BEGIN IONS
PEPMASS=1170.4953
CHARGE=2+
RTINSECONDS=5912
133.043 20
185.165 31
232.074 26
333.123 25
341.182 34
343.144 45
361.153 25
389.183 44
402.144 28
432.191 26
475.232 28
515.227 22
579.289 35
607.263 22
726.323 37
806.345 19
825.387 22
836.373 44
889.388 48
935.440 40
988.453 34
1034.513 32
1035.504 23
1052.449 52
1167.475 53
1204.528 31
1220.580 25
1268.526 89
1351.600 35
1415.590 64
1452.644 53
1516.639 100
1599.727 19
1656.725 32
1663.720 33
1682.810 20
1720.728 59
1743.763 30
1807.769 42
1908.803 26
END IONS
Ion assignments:
579.289	y4
726.323	y5 +M(ox)
889.388	y6 +Y
1052.449	y7 +Y
1167.475	y8 +D
1268.526	y9 +T
1415.590	y10 +F
1516.639	y11 +T
1663.720	y12 +F
1720.728	y13 +G
1807.769	y14 +S
1908.803	y15 +T
361.153	b3 +LSC(cam)
432.191	b4 +A
475.232	y3-NH3
825.387	y6-CH4SO
988.453	y7-CH4SO
1204.528	y9-CH4SO
1351.600	y10-CH4SO
1452.644	y11-CH4SO
1656.725	y13-CH4SO
1743.763	y14-CH4SO
343.144	b3-H2O
515.227	b5-H2O
806.345	b8-H2O
232.074	int(C(cam)A)
333.123	int(C(cam)AT)
133.043	C(cam) immonium
Best hit: LSC(cam)ATSGFTFTDYYM(ox)SW(diox)VR - 85%
PTMs: carbamidomethylation on C3, oxidation on M15 and dioxidation on W17 | Precursor error: -4.9 ppm | Bonds covered: 13 of 18 | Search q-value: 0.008 | Order not fixed by the main ion series: L1-C3, S16-R19

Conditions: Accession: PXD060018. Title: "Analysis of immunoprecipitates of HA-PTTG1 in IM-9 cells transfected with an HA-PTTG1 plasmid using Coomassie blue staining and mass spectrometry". The sample under study is from Homo sapiens. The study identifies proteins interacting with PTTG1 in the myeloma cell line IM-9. Sample details: strain: IM-9; material: cells; genotype: overexpression of HA-PTTG1; treatment: anti-HA immunoprecipitation (bait HA-PTTG1); extract: anti-HA agarose immunoprecipitate, SDS-PAGE gel bands. Cleaved with trypsin. Instrument: LTQ Orbitrap (fragmentation by HCD).